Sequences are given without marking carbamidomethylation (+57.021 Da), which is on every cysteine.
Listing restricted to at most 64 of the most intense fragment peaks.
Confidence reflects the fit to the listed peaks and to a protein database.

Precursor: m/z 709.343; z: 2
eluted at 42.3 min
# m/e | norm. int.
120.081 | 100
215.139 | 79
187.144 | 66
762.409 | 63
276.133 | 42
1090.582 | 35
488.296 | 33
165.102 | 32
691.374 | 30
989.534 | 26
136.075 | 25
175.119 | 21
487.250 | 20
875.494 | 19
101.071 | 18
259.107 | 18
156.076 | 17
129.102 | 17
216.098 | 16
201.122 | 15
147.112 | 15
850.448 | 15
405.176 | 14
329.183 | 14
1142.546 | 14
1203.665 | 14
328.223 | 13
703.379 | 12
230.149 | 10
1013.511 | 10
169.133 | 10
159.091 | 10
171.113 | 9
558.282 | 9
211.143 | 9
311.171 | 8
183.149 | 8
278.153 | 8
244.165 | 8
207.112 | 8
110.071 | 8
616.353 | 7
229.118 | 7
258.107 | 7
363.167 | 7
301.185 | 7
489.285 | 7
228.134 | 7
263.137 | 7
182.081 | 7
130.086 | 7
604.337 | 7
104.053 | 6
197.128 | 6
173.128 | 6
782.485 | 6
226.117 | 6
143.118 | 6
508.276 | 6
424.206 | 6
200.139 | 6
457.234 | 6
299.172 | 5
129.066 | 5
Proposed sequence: FQEYFSGAPLMK
Posterior probability: 99%
Formula: C67H96N14O18S | Share of listed intensity explained: 34%
Peak annotations: 101.071 [imm Q]; 104.053 [imm M]; 120.081 [imm F]; 129.102 [y1-H2O]; 130.086 [y1-NH3]; 136.075 [imm Y]; 147.112 [y1]; 216.098 [int. SGA]; 226.117 [int. GAP]; 259.107 [b2-NH3]; 276.133 [b2]; 278.153 [y2]; 363.167 [int. FSGA]; 405.176 [b3]; 616.353 [y6]; 703.379 [y7]; 850.448 [y8]; 1013.511 [y9]; 1142.546 [y10]
Likely interfering peptide: TLLTNLASNTTIR (2+), giving 175.119 [y1]; 215.139 [b2]; 328.223 [b3]; 604.337 [y5]; 691.374 [y6]; 762.409 [y7]; 875.494 [y8]; 989.534 [y9]; 1090.582 [y10]; 1203.665 [y11]

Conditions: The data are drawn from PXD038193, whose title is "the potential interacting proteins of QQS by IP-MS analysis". Taxonomy: Arabidopsis thaliana. The sample: material: anthers; time: flower stage 12-15; genotype: QQS overexpression (35S:QQS-GFP); extract: anti-GFP immunoprecipitation. The proteins had been digested by trypsin. Spectra were recorded on LTQ using HCD fragmentation.